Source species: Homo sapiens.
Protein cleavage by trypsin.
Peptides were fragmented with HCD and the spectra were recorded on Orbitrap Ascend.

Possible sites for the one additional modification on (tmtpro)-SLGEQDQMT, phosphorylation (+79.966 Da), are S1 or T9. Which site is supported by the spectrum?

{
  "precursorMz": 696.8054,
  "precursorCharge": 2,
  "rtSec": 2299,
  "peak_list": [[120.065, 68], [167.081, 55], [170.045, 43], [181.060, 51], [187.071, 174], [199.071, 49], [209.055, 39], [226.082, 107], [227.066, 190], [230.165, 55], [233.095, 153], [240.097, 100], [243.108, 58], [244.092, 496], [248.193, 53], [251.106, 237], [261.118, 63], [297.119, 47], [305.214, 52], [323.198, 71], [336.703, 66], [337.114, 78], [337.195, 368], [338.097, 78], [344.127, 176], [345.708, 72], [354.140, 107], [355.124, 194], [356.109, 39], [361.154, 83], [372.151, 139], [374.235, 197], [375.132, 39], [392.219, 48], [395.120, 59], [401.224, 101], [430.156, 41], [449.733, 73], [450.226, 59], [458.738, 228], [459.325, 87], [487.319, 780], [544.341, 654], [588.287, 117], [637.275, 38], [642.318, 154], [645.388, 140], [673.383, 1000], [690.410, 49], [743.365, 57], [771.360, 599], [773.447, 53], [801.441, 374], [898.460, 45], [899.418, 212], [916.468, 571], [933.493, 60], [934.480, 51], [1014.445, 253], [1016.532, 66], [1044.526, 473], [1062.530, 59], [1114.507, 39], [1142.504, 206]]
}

S1 bears the modification, and the peptide is (tmtpro)-S(ph)LGEQDQMT. The modification must be on S1, not on T9, to fit y2 at 251.106, b4 at 771.360 and b6 at 1014.445.

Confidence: high, 99%
Identified fragments: b4-H3PO4 at 673.383; b2-H3PO4 at 487.319; b3-H3PO4 at 544.341; b4 at 771.360; b6-H3PO4 at 916.468; internal QD at 244.092; b7-H3PO4 at 1044.526; b5-H3PO4 at 801.441; b6 at 1014.445; y2 at 251.106; b5 at 899.418; b7 at 1142.504; internal GE at 187.071; b3 at 642.318; y2-H2O at 233.095; internal QDQ at 372.151; y3-H2O at 361.154; y1 at 120.065; a4 at 743.365; cleaved tag at 305.214; internal GEQD at 430.156; a7 at 1114.507; internal DQM at 375.132